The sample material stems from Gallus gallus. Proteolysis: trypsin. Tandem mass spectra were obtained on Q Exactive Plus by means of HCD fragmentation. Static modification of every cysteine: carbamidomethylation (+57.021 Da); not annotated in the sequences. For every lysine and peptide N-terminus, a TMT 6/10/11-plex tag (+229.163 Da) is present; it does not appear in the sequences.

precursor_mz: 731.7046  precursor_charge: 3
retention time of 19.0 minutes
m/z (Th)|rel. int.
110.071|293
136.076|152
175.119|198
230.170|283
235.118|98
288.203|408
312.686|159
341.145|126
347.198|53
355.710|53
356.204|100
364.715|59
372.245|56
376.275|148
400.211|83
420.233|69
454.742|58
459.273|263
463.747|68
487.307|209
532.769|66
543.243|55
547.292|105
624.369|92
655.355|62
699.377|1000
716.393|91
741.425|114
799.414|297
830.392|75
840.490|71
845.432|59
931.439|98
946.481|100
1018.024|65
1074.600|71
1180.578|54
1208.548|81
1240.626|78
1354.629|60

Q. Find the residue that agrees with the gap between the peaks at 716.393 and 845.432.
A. Delta = 129.039; match: glutamate (E) (residue mass 129.043).

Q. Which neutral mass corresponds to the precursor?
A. Using (m/z − 1.00728) × 3, the mass is 2192.092 Da.

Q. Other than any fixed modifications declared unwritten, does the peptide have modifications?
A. No, none to report.

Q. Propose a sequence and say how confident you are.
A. GSIHSQSSSFTEAEIDIR
Probability correct: 99%
Lower-ranked matches: none

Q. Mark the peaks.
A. 110.071 -> immonium H | 175.119 -> y1 | 230.170 -> whole tag | 288.203 -> y2 | 312.686 -> b4++ | 347.198 -> b5-H2O++ | 356.204 -> b5++ | 420.233 -> b6++ | 454.742 -> b7-H2O++ | 463.747 -> b7++ | 487.307 -> b3 | 624.369 -> b4 | 716.393 -> y6 | 830.392 -> b14-H2O++ | 845.432 -> y7 | 946.481 -> y8 | 1180.578 -> y10
Apparently also in the isolation window: AASPQDLAGGYTSSLACHR, 3+, precursor 731.03. Ions: 372.245 -> b2 | 459.273 -> b3 | 543.243 -> y4 | 799.414 -> b6 | 931.439 -> y8 | 1208.548 -> y11